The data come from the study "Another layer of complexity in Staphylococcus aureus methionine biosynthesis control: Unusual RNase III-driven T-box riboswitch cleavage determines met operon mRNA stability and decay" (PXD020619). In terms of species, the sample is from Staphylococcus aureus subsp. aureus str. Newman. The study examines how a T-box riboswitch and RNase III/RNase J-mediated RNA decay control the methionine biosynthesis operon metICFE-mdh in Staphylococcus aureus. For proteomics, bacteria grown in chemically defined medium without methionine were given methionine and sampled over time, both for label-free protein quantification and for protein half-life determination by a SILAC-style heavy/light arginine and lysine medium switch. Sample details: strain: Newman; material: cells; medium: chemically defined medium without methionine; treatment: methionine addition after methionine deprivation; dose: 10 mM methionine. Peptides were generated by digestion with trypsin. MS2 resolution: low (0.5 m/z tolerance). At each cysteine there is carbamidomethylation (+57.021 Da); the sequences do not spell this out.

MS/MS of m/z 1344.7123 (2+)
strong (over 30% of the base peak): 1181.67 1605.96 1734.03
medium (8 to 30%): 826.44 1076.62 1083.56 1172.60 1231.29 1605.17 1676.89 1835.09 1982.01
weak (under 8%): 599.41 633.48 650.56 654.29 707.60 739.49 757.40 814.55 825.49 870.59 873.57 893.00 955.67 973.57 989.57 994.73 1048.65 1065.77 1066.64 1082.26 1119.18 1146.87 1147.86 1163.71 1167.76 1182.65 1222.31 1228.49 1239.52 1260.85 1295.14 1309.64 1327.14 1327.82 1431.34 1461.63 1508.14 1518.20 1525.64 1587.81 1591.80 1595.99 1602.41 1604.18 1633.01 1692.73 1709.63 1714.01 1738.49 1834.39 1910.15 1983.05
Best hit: LNVPLIGFTGAPFTLASYMIEGGPSK(+8)
Posterior probability: 99%
Elemental formula: C119[13C]6H194N26[15N]2O35S; Theoretical neutral mass: 2687.4124 Da; Share of listed intensity explained: 70%; Organism: Staphylococcus aureus; Observed mass: 2687.410 Da; Order not fixed by the main ion series: L1-N2, P4-I6, P12-F13, L15-A16, M19-K26
Identified fragments:
826.44 y8
989.57 y9 +Y
1076.62 y10 +S
1260.85 y12 +LA
1605.96 y15 +PFT
1676.89 y16 +A
1734.03 y17 +G
1835.09 y18 +T
1982.01 y19 +F
1181.67 y23²⁺
1231.29 y24²⁺ +V
650.56 b6
707.60 b7 +G
955.67 b9 +FT
1083.56 b11 +GA
1327.82 b13 +PF
1587.81 y15-H2O
1172.60 y23-H2O²⁺
633.48 b6-NH3
994.73 b10-H2O
1065.77 b11-H2O
1066.64 b11-NH3
1163.71 b12-NH3
1595.99 b16-NH3
1983.05 y19+i